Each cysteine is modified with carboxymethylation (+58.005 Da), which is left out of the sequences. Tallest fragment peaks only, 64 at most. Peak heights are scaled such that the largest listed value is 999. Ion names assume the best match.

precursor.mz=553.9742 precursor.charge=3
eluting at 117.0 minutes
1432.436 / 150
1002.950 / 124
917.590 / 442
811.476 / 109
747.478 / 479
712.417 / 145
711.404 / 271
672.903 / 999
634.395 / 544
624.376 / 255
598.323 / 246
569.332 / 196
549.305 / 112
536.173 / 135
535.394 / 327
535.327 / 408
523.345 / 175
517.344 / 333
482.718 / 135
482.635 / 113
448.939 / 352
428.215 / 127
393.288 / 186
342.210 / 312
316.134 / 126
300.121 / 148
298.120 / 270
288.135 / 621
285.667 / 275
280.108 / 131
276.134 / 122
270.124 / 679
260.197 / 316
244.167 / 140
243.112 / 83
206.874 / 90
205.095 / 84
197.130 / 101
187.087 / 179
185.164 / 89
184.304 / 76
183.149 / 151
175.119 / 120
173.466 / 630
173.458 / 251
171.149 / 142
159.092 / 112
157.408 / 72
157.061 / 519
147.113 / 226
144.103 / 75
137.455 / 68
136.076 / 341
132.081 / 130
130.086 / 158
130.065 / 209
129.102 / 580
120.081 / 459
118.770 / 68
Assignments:
120.081: imm(F)
129.102: y1-H2O
130.086: y1-NH3
147.113: y1
159.092: imm(W)
260.197: y2
288.135: a2
298.120: b2-H2O
300.121: internal-PSD
316.134: b2
428.215: internal-PSDK
448.939: y12^3+
523.345: y9^2+
535.327: y4
598.323: internal-PSDKGI
624.376: y11^2+
634.395: y5
672.903: y12^2+
747.478: y6
917.590: y8
Top candidate: EWPSDKGILVFQLK
Match confidence: secure, 99%
Runners-up: none in contention
Calculated monoisotopic mass: 1658.9032 Da | Precursor error: -1.5 ppm | Bonds covered: 9 of 13 | From protein: Afadin (AFDN, P55196) | Species: Homo sapiens | Residues whose order the peaks leave open: E1-W2, S4-D5, G7-I8, F11-Q12

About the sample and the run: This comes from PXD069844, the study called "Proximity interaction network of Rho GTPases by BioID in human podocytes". The specimen is from Homo sapiens. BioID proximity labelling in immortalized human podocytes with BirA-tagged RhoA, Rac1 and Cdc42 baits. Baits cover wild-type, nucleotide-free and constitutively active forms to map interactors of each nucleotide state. Sample conditions: material: immortalized podocytes, streptavidin pulldown; treatment: BioID bait Cdc42; genotype: wild type. Enzyme used for proteolysis: trypsin. Measurements were performed with Orbitrap Fusion as the instrument.